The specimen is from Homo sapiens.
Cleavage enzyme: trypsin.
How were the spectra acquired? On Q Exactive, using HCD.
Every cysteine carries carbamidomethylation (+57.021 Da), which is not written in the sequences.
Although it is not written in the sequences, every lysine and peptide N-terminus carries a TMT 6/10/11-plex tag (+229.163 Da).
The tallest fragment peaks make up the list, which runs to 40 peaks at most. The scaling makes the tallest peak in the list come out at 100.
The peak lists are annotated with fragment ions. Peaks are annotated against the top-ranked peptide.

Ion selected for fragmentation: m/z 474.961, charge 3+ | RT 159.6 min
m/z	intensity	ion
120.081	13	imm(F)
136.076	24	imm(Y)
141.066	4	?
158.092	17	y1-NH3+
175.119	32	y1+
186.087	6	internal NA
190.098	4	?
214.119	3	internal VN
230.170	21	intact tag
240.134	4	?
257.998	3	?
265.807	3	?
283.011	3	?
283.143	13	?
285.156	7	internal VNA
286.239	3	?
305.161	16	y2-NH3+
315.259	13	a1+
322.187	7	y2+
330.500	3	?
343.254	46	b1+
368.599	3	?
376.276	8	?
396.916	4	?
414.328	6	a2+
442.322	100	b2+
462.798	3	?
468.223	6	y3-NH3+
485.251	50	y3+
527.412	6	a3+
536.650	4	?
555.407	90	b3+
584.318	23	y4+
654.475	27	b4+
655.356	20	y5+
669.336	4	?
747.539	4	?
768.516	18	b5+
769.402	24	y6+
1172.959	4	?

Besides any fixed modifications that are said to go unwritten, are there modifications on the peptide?
The answer is no.

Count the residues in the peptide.
Peptide length = 10 residues.

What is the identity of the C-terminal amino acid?
Arginine (R)

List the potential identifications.
LVLVNAVYFR
Estimated probability: 99%

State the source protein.
Serpin B6 (SERPINB6, P35237), residues 161 to 170.

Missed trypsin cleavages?
Missed cleavages: none.

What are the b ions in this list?
b1, b2, b3, b4 and b5.

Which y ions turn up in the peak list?
y1, y2, y3, y4, y5 and y6.